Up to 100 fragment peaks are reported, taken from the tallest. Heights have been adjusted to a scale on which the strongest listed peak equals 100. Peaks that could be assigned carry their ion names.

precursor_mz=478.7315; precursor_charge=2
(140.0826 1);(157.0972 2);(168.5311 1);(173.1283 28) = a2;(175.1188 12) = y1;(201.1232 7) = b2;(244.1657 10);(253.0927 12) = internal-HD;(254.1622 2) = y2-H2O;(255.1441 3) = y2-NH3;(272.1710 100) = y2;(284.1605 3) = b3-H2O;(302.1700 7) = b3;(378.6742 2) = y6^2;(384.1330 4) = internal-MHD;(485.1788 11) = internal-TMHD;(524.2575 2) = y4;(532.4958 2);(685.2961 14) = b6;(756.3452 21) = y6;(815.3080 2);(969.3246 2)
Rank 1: TVTMHDPR - 0.90
Modified residues: none
Formula: C39H65N13O13S
Calculated monoisotopic mass: 955.4546 Da
Error: -6.4 ppm
Protein match: Serine/threonine-protein kinase/endoribonuclease IRE2 (ERN2, Q76MJ5)
Location: 165-172
Taxon: Homo sapiens
Neutral mass: 955.448 Da
Termini: one end was not made by the enzyme
Order not fixed by the main ion series: T1-V2, H5-D6

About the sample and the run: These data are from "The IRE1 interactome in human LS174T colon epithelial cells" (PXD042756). Origin (species): Homo sapiens. Experimental condition: strain: LS174T; material: colon epithelial cell line. Enzyme used for proteolysis: trypsin. The instrument in this experiment was Q Exactive. Fragment peaks have been charge-reduced to 1+ wherever their charge could be determined.